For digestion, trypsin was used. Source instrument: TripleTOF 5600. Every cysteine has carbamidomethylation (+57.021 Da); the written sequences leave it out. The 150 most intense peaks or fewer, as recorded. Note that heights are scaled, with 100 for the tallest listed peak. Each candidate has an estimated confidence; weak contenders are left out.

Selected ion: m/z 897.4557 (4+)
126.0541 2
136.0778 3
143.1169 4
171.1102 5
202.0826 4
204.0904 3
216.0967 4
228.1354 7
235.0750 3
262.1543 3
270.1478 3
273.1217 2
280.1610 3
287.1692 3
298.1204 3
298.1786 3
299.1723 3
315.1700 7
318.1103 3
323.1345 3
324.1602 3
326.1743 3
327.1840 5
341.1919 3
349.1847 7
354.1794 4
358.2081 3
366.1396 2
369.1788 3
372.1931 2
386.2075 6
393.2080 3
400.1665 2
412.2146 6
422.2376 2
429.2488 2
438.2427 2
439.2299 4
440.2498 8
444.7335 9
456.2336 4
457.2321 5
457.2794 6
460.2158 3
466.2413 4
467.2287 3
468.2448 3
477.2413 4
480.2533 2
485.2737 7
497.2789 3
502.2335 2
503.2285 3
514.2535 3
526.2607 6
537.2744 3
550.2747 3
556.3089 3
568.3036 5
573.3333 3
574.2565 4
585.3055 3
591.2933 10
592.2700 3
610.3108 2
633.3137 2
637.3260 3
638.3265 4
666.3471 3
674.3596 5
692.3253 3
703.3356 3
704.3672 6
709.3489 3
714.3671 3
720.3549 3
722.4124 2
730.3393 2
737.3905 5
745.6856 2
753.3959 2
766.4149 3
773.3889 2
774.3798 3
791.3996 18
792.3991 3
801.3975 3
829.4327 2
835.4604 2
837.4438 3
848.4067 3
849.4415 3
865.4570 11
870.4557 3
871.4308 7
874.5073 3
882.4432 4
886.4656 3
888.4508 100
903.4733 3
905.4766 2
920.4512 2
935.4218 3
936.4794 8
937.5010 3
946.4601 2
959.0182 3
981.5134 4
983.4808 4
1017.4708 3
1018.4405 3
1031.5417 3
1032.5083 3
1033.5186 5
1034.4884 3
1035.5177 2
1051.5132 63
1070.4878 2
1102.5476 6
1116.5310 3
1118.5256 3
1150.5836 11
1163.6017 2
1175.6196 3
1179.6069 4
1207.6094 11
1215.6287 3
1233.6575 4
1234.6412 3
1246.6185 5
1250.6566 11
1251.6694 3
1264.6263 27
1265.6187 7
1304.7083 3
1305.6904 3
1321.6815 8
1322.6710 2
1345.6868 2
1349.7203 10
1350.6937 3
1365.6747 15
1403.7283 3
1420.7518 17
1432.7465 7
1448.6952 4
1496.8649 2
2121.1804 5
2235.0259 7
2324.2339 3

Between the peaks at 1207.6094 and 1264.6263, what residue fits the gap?
The interval measures 57.0169 and matches glycine (G), residue mass 57.0215.

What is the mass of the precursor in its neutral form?
(m/z − 1.00728) × 4 = 3585.794 Da.

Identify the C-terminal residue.
Residue: arginine (R).

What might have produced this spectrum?
VASNLAQSLATHGVAPSLAQASM(ox)TGGVYPSLNQSSR
Confidence: confident

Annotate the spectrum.
immonium Y at 136.08, a2 at 143.12, b2 at 171.11, internal SN at 202.08, internal QS at 216.10, internal NL at 228.14, internal SM(ox) at 235.08, y2 at 262.15, internal ASN at 273.12, internal PSL at 298.18, internal NLA at 299.17, y3 at 349.18, b4-H2O at 354.18, b4 at 372.19, y8²⁺ at 444.73, a5 at 457.28, y4-NH3 at 460.22, b5-NH3 at 468.24, y4 at 477.24, b5 at 485.27, y9²⁺ at 526.26, b6 at 556.31, y5-NH3 at 574.26, y5 at 591.29, b7-H2O at 666.35, y6 at 704.37, b8-H2O at 753.40, y7-H2O at 773.39, y7-NH3 at 774.38, y7 at 791.40, y7 13C at 792.40, y8-H2O at 870.46, y8-NH3 at 871.43, b19-NH3²⁺ at 886.47, y8 at 888.45, b10-H2O at 937.50, b20²⁺ at 959.02, y19-NH3²⁺ at 983.48, y9-H2O at 1033.52, y9-NH3 at 1034.49, y9 at 1051.51, b23-H2O²⁺ at 1102.55, y10 at 1150.58, b12-H2O at 1175.62, y11 at 1207.61, y12-H2O at 1246.62, b13 at 1250.66, b13 13C at 1251.67, y12 at 1264.63, y12 13C at 1265.62, b14 at 1349.72, y13 at 1365.67, b15-NH3 at 1403.73, b15 at 1420.75

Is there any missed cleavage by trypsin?
Zero missed sites.